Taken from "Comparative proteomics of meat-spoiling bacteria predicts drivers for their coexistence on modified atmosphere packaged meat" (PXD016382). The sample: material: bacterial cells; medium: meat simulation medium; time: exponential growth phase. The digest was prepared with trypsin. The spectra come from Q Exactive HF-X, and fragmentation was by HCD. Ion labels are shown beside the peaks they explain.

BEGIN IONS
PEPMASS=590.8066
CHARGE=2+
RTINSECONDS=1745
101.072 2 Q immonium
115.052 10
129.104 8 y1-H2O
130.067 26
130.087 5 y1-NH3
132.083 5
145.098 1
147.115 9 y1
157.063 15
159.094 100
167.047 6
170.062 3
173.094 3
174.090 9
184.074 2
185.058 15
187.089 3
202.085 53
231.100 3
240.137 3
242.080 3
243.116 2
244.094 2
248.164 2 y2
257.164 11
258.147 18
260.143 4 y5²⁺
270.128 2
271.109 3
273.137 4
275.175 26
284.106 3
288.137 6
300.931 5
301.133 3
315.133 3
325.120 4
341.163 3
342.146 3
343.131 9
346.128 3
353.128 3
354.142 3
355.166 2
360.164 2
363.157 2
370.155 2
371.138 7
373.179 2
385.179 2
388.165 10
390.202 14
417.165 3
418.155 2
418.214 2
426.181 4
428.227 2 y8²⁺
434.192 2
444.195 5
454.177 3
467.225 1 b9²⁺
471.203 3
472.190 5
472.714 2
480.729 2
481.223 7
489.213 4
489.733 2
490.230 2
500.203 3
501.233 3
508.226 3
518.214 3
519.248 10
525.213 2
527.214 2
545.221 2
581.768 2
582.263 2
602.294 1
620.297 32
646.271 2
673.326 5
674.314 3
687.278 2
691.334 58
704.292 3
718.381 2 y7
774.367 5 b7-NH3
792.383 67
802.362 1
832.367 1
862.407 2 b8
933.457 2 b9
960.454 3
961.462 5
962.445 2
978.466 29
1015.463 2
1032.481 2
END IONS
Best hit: [Gln->pyro-Glu]-QLTHAQEAATK (probable, 90%)
Modifications: cyclisation to pyroglutamate on the N-terminus
Precursor error: +8.7 ppm
Intensity explained: 6%
Bond coverage: 6 of 10
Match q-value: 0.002
Neutral mass: 1179.599 Da